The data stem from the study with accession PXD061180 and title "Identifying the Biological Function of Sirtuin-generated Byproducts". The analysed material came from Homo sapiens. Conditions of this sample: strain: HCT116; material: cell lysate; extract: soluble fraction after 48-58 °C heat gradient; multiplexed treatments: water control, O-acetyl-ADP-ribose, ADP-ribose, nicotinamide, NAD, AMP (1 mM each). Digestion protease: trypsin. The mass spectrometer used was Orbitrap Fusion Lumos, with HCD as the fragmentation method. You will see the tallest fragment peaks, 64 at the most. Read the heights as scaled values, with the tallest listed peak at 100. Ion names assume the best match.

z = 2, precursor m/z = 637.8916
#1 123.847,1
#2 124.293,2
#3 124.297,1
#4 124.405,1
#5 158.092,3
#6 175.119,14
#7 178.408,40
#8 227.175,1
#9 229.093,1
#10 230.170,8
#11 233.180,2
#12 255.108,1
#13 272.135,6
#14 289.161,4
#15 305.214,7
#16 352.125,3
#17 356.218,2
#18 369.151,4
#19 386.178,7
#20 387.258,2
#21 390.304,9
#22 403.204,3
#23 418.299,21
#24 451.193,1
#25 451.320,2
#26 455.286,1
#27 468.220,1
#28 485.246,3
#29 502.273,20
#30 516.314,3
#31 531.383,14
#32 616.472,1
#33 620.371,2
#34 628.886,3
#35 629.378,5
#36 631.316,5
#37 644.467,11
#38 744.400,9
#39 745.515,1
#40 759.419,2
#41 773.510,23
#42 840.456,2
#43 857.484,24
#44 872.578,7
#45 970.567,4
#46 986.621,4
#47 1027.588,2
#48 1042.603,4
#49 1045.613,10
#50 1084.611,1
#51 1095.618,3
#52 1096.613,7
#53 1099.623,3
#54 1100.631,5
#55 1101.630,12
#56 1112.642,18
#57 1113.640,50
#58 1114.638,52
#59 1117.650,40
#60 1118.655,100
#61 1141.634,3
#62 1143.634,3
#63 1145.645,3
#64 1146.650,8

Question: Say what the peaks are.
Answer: 158.092 = y1-NH3, 175.119 = y1, 272.135 = y2-NH3, 289.161 = y2, 305.214 = whole tag, 356.218 = int(LLE), 386.178 = y3-NH3, 390.304 = a1, 403.204 = y3, 418.299 = b1, 455.286 = int(LLEV), 485.246 = y4-NH3, 502.273 = y4, 531.383 = b2, 616.472 = a3, 628.886 = parent-H2O²⁺, 629.378 = parent-NH3²⁺, 631.316 = y5, 644.467 = b3, 744.400 = y6, 745.515 = a4, 773.510 = b4, 840.456 = y7-NH3, 857.484 = y7, 872.578 = b5, 986.621 = b6

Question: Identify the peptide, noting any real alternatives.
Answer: (tmtpro)-ILLEVNNR
Assignment confidence: 99%

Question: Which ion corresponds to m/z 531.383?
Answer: It is b2 at m/z 531.383: the first 2 residues (IL), charge 1+.

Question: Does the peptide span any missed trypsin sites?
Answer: It has none.

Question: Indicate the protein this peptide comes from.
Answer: Actin-related protein 2/3 complex subunit 2 (ARPC2, O15144), residues 2 to 9.

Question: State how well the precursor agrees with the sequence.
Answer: By calculation the m/z is 637.8912, which means an error of +0.6 ppm.